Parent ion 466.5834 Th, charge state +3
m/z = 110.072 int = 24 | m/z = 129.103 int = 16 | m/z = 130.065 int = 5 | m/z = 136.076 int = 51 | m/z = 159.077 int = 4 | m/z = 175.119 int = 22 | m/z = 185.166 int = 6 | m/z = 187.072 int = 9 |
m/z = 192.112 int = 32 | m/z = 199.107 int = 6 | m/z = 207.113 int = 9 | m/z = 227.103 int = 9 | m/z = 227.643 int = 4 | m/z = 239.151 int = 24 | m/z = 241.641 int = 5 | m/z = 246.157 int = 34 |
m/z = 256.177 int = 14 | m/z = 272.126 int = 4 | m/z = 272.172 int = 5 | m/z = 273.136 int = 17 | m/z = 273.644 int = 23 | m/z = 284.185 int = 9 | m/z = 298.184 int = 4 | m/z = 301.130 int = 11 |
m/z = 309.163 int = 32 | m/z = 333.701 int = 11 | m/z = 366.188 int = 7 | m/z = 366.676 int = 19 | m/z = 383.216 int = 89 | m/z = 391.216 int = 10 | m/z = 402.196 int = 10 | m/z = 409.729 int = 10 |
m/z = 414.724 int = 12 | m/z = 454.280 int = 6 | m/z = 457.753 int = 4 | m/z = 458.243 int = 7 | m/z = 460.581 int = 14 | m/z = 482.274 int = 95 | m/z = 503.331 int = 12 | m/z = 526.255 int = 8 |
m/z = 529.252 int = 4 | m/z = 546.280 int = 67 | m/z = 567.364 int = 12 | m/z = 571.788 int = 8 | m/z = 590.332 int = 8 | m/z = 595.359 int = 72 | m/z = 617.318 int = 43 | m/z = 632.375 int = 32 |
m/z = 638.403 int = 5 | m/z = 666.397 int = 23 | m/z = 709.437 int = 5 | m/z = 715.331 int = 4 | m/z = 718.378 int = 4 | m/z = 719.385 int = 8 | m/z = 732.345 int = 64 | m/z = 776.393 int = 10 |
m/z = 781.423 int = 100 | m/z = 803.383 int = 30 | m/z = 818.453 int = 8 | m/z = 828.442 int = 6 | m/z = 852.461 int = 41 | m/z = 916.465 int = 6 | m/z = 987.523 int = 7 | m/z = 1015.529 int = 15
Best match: VRPEIADAYHAR
Certainty: almost certain
Lower-ranked matches: n/a
PTMs: none | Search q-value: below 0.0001 | From protein: Phenylalanine--tRNA ligase beta subunit (pheT, Q728S0) | Species: Nitratidesulfovibrio vulgaris | Residues the ladder does not order: V1-R2, P3-E4
Assigned peaks: 110.07 immonium H; 136.08 immonium Y; 159.08 int. AD-28; 175.12 y1; 187.07 int. AD; 192.11 y3^2+; 199.11 int. PE-28; 227.10 int. PE; 239.15 b2-17; 241.64 b4^2+; 246.16 y2; 256.18 b2; 273.14 int. YH-28; 273.64 y4^2+; 298.18 b5^2+; 301.13 int. YH; 309.16 y5^2+; 333.70 b6^2+; 366.19 y3-17; 366.68 y6^2+; 383.22 y3; 391.22 b7^2+; 402.20 y7^2+; 454.28 a4; 460.58 p-18^3+; 482.27 b4; 526.26 int. PEIAD; 529.25 y4-17; 546.28 y4; 567.36 a5; 571.79 y10^2+; 595.36 b5; 617.32 y5; 638.40 a6; 666.40 b6; 732.35 y6; 781.42 b7; 803.38 y7; 852.46 b8; 916.47 y8; 987.52 a9; 1015.53 b9

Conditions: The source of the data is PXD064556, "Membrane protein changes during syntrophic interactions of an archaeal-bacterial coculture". Species in the dataset: Nitratidesulfovibrio vulgaris str. Hildenborough and Methanococcus maripaludis S2. Recorded for this sample: material: whole cells; medium: CCMA medium, anaerobic, 37 °C; time: stationary phase. Digest: trypsin. Spectra were recorded on Orbitrap Exploris 480 using HCD fragmentation.